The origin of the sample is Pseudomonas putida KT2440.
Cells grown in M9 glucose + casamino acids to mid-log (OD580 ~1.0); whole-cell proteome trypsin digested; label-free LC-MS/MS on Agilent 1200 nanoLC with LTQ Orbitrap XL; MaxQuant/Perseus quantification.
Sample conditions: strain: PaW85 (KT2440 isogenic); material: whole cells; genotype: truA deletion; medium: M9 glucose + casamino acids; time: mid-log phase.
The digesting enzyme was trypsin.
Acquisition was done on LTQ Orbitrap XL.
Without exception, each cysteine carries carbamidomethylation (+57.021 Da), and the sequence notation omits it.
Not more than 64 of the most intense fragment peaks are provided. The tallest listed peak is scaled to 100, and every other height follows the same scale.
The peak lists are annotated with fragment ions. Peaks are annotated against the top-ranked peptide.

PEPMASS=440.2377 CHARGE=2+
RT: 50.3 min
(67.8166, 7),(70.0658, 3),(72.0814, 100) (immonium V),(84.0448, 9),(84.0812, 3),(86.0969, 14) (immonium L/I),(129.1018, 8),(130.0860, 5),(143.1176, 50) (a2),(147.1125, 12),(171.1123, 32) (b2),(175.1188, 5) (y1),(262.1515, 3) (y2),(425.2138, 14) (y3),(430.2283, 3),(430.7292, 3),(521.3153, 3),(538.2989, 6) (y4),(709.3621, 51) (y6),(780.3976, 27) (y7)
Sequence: VAGNIYSR
Estimated confidence: low, 50%
Could also be: VAGNLYSR, low, 50%
The I/L forms fit the peaks equally well.
Precursor neutral mass: 878.461 Da